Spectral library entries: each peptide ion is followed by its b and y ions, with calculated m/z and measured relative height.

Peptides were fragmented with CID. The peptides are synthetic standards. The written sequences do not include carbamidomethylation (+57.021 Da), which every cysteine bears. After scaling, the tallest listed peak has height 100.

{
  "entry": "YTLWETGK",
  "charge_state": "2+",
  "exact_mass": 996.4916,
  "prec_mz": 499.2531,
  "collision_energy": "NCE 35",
  "Mz": [204.134,265.118,305.182,367.198,378.202,417.721,434.225,564.282,620.304,693.324,733.388,794.372,834.436],
  "intensity": [2,29,6,9,2,1,12,3,44,2,100,1,11],
  "assignment": ["y2+","b2+","y3+","y6++","b3+","y7++","y4+","b4+","y5+","b5+","y6+","b6+","y7+"]
}

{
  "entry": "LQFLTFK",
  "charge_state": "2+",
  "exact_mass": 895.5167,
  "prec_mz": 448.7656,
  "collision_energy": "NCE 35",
  "Mz": [242.150,294.181,389.218,392.224,395.229,502.302,508.313,603.350,655.381,750.419,783.440],
  "intensity": [28,8,5,3,11,3,8,3,100,2,8],
  "assignment": ["b2+","y2+","b3+","y6++","y3+","b4+","y4+","b5+","y5+","b6+","y6+"]
}

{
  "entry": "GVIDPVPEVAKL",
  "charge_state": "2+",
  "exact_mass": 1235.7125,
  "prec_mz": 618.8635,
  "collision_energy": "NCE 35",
  "Mz": [260.197,270.181,328.703,331.234,385.208,426.763,430.302,482.261,484.277,540.819,553.316,559.345,581.329,590.353,656.398,678.382,755.466,807.425,852.519,906.493,967.546,977.530,1080.630,1105.625],
  "intensity": [24,9,1,11,27,29,8,4,8,61,24,6,65,13,57,2,5,10,100,16,54,50,9,2],
  "assignment": ["y2+","b3+","y6++","y3+","b4+","y8++","y4+","b5+","y9++","y10++","b11++","y5+","b6+","y11++","y6+","b7+","y7+","b8+","y8+","b9+","y9+","b10+","y10+","b11+"]
}